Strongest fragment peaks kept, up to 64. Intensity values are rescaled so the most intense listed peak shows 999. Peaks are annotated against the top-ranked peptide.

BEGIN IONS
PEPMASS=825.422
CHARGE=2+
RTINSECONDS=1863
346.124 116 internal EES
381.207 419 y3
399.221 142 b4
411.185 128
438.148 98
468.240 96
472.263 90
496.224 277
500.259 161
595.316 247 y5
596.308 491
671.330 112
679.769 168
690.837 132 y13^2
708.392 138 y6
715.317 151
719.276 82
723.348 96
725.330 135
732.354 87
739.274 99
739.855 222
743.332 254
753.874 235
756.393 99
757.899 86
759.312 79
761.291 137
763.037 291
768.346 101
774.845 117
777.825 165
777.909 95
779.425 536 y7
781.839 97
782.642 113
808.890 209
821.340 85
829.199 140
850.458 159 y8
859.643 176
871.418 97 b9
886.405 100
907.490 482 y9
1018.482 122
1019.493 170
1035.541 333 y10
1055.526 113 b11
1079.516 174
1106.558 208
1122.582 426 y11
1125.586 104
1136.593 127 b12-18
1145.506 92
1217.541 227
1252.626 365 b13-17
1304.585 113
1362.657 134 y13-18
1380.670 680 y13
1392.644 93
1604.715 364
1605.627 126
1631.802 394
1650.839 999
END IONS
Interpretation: GLVEESQGAAIVDFSK (99%)
Theoretical neutral mass: 1648.8308 Da; Backbone bonds with an ion: 10 of 15; Protein match: arginine--tRNA ligase (PDIGIT_LOCUS2517, A0A9W4XI94); Location: 366-381; Organism: Periconia digitata; Order taken from the database: G1-V3, V12-D13, F14-K16

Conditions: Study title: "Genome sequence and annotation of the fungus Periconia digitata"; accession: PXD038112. This sample is of Periconia digitata origin. For digestion, trypsin was used. The measurements were made on timsTOF Pro.